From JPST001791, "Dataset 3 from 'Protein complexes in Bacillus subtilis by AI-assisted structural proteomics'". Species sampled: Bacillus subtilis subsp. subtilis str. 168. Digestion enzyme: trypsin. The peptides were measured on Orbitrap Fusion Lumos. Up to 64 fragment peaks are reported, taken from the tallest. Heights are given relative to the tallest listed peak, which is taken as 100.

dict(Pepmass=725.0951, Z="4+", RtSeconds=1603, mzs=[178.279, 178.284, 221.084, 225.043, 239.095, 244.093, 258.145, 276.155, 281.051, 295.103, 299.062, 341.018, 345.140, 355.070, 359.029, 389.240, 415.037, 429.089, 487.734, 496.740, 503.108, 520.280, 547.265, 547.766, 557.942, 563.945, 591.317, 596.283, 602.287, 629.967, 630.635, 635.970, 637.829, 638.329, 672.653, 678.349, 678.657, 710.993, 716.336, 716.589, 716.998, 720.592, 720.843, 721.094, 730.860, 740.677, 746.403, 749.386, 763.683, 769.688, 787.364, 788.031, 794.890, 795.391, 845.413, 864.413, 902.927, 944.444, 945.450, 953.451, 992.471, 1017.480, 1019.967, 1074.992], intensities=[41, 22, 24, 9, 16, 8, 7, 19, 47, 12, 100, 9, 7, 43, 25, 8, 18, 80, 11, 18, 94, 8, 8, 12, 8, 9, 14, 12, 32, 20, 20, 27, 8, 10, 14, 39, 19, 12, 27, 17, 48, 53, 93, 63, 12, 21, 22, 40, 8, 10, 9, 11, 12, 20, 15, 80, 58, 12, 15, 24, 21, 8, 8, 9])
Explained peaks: internal DQ at 244.093, y2-H2O at 258.145, y2 at 276.155, internal DQT at 345.140, y3 at 389.240, y9-H2O++ at 487.734, y9++ at 496.740, y4 at 520.280, y10++ at 547.265, b15+++ at 563.945, y5 at 591.317, b16+++ at 602.287, b17+++ at 635.970, b11++ at 637.829, b11++ isotope at 638.329, y6 at 678.349, b18+++ at 678.657, b19+++ at 716.998, parent-H2O++++ at 720.592, parent-NH3++++ at 720.843, parent-NH3++++ isotope at 721.094, b13++ at 730.860, b20+++ at 740.677, y7 at 749.386, b21+++ at 769.688, b14++ at 794.890, b14++ isotope at 795.391, b15++ at 845.413, y8 at 864.413, b16++ at 902.927, b17-H2O++ at 944.444, b17++ at 953.451, y9 at 992.471, b18++ at 1017.480, b19++ at 1074.992
Top hit: TAIHKQEDTHLADQTDTQDASAMIEK (confidence 0.99)
Chemical formula: C119H193N35O47S; Calculated monoisotopic mass: 2896.3509 Da; Precursor mass error: +0.1 ppm; Matched intensity: 53%; From protein: Uncharacterized protein YrvD (yrvD, O32045); Residues: 80-105; Residues the ladder does not order: T1-L11, A12-D13, E25-K26